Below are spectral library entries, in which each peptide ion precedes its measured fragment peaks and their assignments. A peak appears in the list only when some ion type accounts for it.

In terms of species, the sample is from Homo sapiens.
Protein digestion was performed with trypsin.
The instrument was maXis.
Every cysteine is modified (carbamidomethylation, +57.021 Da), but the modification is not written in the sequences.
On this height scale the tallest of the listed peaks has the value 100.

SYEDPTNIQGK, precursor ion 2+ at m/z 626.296
• (1164.552,12%) y10
• (1001.489,49%) y9
• (872.448,38%) y8
• (854.439,5%) y8-H2O
• (789.308,4%) b7-H2O
• (757.421,100%) y7
• (660.365,10%) y6
• (559.319,11%) y5
• (495.171,11%) b4
• (477.164,4%) b4-H2O
• (445.279,7%) y4
• (436.726,5%) y8++
• (408.140,6%) int(YED)
• (380.148,11%) b3
• (379.213,15%) y7++
• (332.193,5%) y3
• (251.103,4%) b2
ID confidence: 0.99